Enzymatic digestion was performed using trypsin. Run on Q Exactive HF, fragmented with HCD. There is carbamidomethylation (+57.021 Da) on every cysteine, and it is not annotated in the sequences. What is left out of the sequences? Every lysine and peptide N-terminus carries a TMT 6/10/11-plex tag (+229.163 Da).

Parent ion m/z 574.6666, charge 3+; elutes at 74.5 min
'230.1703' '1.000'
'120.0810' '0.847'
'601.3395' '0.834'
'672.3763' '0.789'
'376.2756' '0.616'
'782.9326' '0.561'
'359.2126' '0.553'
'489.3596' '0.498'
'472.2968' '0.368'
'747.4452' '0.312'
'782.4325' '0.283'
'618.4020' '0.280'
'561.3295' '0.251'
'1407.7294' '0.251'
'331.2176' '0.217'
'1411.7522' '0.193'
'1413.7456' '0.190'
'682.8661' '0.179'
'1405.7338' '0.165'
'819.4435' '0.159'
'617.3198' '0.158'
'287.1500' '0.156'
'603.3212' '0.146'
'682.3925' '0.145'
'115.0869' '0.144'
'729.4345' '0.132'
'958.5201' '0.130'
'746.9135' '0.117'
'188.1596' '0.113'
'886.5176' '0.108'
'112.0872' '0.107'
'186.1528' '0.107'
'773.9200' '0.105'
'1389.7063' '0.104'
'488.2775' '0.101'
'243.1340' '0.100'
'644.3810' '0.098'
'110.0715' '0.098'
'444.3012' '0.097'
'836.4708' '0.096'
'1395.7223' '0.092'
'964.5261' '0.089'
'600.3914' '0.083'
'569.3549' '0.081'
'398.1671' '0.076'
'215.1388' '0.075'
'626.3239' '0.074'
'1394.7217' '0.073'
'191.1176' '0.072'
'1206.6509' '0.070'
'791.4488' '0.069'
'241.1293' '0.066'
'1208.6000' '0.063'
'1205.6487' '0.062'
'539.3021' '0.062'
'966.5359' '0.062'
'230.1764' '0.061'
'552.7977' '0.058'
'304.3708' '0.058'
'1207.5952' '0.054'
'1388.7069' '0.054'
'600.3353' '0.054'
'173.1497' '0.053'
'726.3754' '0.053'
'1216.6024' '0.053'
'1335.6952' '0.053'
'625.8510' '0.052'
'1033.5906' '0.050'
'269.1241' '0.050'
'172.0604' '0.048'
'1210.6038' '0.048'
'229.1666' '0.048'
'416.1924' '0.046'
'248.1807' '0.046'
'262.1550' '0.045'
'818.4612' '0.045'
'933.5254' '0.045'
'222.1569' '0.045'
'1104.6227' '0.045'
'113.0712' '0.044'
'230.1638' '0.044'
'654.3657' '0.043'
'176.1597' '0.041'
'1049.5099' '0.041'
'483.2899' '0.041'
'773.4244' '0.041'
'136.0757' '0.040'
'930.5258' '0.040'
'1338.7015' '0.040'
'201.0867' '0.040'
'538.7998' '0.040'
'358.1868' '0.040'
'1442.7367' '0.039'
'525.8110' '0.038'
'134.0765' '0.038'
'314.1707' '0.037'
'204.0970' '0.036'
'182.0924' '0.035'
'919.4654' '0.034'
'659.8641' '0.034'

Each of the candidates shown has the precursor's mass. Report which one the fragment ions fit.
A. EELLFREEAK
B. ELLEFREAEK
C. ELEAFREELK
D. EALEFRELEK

Best fit: C

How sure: very high
Peak assignments:
112.09,immonium R-NH3
120.08,immonium F
201.09,int(EA)
215.14,int(LE-CO)
230.17,intact tag
243.13,int(LE)
314.17,int(LEA)
331.22,a1
359.21,b1
376.28,y1
444.30,a2
472.30,b2
488.28,b6^2+
489.36,y2
525.81,y6^2+
552.80,b7^2+
561.33,y7^2+
600.39,y3-H2O
601.34,b3
617.32,b8^2+
618.40,y3
625.85,y8^2+
644.38,a4
654.37,b4-H2O
672.38,b4
682.39,y9^2+
729.43,y4-H2O
747.45,y4
791.45,a5
819.44,b5
886.52,y5-NH3
958.52,b6-NH3
1033.59,y6-NH3
1104.62,y7-NH3
1216.60,b8-NH3